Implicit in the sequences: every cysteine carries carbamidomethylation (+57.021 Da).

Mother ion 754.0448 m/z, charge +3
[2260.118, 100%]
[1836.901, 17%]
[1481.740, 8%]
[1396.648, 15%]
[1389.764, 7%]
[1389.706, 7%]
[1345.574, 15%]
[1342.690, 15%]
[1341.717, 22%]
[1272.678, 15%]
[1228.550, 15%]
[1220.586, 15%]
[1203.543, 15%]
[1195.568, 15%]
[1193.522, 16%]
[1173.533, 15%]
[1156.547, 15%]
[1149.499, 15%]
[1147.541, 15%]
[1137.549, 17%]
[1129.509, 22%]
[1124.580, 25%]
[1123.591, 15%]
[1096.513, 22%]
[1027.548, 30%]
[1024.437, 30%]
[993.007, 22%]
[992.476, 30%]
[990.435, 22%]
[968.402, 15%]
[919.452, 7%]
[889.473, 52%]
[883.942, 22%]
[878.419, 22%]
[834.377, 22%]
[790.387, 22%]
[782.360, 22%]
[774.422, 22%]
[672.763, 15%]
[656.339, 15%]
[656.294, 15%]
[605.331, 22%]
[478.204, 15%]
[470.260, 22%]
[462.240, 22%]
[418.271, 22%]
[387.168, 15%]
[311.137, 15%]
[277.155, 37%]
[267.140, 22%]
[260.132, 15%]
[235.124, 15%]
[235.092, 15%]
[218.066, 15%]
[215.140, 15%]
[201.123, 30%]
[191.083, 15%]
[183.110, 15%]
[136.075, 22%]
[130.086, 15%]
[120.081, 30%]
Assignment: IYFAGEHTAFPHGWVETAVK
Probability correct: 0.90
Modified residues: none
Calculated monoisotopic mass: 2259.1113 Da
Precursor error: +0.6 ppm
Bond coverage: 6 of 19
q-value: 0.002
Precursor neutral mass: 2259.113 Da
Ions assigned:
418.271: y4
889.473: y8
1123.591: y10
1341.717: y12
1836.901: y17
992.476: y18^2
277.155: b2
1137.549: b10
130.086: y1-NH3
201.123: y4-NH3^2
2260.118: parent
120.081: immonium F
136.075: immonium Y

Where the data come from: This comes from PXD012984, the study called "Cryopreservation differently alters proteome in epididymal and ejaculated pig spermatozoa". Species of origin: Sus scrofa domesticus. Conditions of this sample: material: spermatozoa. Peptides were generated by digestion with trypsin. Instrument of acquisition: TripleTOF 5600.